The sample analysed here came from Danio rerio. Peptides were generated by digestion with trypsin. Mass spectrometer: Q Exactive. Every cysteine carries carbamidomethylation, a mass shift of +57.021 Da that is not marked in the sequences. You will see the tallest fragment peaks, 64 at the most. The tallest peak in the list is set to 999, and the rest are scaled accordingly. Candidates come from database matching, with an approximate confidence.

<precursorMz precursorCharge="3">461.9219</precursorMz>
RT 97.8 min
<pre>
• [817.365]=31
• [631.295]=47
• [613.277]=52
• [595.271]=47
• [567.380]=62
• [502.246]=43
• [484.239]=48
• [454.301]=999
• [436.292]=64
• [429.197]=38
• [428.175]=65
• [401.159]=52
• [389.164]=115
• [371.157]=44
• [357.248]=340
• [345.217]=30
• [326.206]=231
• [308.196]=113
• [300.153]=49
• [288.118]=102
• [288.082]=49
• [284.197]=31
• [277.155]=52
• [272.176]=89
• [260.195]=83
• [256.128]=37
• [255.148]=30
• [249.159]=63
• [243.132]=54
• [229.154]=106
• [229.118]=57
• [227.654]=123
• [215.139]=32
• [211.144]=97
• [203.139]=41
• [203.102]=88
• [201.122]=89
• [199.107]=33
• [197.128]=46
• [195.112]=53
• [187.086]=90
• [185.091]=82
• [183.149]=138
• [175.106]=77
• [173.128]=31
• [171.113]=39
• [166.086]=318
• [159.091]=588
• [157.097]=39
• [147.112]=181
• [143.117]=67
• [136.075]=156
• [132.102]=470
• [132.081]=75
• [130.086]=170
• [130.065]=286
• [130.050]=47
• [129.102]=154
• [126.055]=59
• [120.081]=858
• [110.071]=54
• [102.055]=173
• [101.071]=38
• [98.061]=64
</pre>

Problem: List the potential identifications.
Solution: TTADLEWIPPLK - 0.99

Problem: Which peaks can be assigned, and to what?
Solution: 454.301 y4; 159.091 W immonium; 357.248 y3; 147.112 y1; 102.055 E immonium; 130.086 y1-NH3; 129.102 y1-H2O; 183.149 internal-IP-CO; 227.654 y4++; 389.164 b4; 308.196 internal-IPP; 288.118 internal-TAD; 211.144 internal-IP; 201.122 internal-DL-CO; 203.102 b2; 260.195 y2; 185.091 b2-H2O; 175.106 a2; 436.292 y4-H2O; 567.380 y5; 229.118 internal-DL; 243.132 internal-LE; 195.112 internal-PP; 613.277 b6-H2O; 300.153 internal-ADL; 484.239 b5-H2O; 631.295 b6; 371.157 b4-H2O; 502.246 b5; 429.197 internal-ADLE; 256.128 b3-H2O; 215.139 internal-LE-CO; 284.197 y5++; 817.365 b7

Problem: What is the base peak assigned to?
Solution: m/z 454.301 is due to y4, that is, the last 4 residues (PPLK), charge 1+.

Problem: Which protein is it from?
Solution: Titin isoform X1 (ttn.1, A0AC58GHJ4), residues 10714 to 10725.

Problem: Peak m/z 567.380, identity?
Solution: You are looking at y5 at m/z 567.380, which corresponds to the last 5 residues (IPPLK), charge 1+.